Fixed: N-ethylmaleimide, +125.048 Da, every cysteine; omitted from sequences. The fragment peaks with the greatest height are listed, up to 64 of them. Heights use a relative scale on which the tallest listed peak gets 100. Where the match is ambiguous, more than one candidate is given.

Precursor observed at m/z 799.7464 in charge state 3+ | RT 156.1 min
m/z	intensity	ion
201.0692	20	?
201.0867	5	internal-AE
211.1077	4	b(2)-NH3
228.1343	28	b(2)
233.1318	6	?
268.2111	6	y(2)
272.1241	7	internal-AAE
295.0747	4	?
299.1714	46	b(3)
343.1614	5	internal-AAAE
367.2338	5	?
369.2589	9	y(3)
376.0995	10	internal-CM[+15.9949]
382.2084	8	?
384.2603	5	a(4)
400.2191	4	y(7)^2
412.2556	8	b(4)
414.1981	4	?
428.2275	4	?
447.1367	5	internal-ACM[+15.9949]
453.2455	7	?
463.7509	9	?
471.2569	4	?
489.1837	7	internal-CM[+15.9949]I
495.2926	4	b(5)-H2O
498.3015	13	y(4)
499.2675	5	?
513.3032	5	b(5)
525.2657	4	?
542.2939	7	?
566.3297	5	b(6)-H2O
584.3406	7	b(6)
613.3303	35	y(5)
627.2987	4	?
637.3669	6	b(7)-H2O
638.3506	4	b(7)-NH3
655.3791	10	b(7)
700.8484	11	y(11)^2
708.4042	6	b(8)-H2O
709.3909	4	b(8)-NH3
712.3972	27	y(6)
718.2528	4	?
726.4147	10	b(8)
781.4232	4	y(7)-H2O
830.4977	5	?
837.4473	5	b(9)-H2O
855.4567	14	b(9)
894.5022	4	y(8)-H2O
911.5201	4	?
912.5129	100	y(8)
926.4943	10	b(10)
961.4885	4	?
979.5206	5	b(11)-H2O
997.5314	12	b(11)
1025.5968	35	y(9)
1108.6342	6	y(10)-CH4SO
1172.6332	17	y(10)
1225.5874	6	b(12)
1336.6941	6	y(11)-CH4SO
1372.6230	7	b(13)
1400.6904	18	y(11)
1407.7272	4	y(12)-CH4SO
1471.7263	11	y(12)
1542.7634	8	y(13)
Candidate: INALTAAAEAACM[+15.9949]ILSVDETIK[+8.0142]
How sure: 99%
Modifications: oxidation on M13 and a heavy SILAC label on K22
Chemical formula: C96[13C]6H173N23[15N]2O36S2
Mass error: +4.8 ppm
Explained intensity: 84%
Backbone bonds with an ion: 19 of 21
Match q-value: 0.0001
Protein: T-complex protein 1 subunit eta (CCT7, Q9VHL2)
Neutral mass: 2396.217 Da
Order not shown by the fragments: I1-N2, I21-K22

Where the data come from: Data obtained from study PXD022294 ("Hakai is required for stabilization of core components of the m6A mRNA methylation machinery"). The analysed material came from Drosophila melanogaster. Recorded for this sample: strain: S2R+; material: cells; silac mix: Hakai knockdown (heavy) vs lacZ control knockdown (light), forward. enzyme=trypsin. Note that the data were acquired on Q Exactive Plus with HCD fragmentation.